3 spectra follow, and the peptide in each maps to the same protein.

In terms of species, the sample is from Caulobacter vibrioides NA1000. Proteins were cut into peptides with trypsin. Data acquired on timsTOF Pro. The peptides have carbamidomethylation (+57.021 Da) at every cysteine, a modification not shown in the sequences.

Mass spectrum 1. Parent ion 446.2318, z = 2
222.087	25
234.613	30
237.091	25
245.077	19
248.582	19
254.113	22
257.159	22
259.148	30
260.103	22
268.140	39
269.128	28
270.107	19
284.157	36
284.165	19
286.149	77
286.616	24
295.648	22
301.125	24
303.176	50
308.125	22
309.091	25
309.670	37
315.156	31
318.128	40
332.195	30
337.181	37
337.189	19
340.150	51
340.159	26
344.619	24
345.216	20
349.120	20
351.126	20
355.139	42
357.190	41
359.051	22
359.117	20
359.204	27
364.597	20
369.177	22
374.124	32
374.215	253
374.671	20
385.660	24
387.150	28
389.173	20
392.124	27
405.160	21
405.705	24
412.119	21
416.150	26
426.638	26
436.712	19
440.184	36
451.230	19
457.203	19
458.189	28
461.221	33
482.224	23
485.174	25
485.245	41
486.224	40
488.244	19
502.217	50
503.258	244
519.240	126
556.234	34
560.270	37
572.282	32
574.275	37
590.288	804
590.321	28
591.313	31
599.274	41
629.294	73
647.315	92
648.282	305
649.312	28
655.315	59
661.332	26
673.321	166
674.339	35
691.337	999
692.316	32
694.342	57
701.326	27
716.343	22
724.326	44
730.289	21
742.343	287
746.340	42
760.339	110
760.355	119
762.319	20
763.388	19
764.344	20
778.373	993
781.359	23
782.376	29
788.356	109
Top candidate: LSTSEAQR - 99%
Peak annotations:
303.176	y2
374.215	y3
503.258	y4
590.288	y5
295.648	y5++
691.337	y6
778.373	y7
286.149	y2-NH3
357.190	y3-NH3
485.245	y4-H2O
486.224	y4-NH3
572.282	y5-H2O
673.321	y6-H2O
760.355	y7-H2O
284.157	b3-H2O
318.128	internal TSE
405.160	internal STSE

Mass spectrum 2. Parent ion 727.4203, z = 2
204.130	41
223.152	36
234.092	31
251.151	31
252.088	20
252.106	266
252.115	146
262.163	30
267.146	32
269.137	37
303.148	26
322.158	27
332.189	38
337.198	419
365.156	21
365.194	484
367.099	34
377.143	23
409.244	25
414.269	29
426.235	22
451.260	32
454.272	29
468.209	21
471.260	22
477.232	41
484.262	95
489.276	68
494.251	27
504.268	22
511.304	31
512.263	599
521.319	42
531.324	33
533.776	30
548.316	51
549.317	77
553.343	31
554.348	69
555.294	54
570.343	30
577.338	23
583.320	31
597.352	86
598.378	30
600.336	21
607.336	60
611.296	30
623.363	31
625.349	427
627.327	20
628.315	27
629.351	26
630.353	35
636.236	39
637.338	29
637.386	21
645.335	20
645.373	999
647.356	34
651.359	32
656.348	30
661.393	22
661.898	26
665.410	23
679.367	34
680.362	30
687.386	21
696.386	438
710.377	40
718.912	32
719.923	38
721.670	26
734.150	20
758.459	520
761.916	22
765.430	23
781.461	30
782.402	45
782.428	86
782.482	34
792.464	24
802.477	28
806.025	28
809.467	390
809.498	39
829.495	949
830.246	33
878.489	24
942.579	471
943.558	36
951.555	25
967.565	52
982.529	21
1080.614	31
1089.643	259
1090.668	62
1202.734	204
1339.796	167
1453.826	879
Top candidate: GGHLFLALPPLYR - 99%
Peak annotations:
548.316	y4
645.373	y5
758.459	y6
829.495	y7
942.579	y8
1089.643	y9
1202.734	y10
1339.796	y11
252.106	b3
365.194	b4
512.263	b5
625.349	b6
696.386	b7
809.467	b8
494.251	b5-H2O
607.336	b6-H2O
337.198	a4
597.352	a6
718.912	p-NH3++
1453.826	p
251.151	internal HL
471.260	internal PPLY
511.304	internal HLFL

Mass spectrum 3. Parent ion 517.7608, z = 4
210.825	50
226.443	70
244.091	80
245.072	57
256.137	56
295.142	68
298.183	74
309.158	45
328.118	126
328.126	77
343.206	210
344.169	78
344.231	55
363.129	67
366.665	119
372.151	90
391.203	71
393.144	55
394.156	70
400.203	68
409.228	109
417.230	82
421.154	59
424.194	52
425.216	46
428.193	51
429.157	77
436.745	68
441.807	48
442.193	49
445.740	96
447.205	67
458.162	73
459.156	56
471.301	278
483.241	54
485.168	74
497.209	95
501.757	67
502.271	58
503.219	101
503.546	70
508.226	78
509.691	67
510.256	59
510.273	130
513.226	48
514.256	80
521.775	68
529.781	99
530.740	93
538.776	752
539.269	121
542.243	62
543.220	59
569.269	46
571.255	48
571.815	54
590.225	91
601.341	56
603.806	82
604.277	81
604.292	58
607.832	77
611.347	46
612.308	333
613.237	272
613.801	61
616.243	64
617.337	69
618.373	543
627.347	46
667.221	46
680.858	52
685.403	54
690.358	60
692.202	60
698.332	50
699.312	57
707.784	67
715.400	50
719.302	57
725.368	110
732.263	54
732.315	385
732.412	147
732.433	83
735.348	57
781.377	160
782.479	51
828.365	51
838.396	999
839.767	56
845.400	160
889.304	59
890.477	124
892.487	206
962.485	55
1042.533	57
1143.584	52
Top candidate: FKPDDEIFGEGTNFKPAR - 99%
Peak annotations:
343.206	y3
471.301	y4
618.373	y5
732.412	y6
417.230	y7++
890.477	y8
445.740	y8++
538.776	y10++
612.308	y11++
732.315	b6
366.665	b6++
845.400	b7
601.341	y5-NH3
501.757	y9-NH3++
828.365	b7-NH3
244.091	internal GEG

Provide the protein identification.
DNA topoisomerase 4 subunit B (parE, O54479).

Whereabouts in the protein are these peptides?
FKPDDEIFGEGTNFKPAR (219-236), LSTSEAQR (400-407), GGHLFLALPPLYR (582-594).

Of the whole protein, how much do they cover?
Sequence coverage: 39/695 residues, 6%.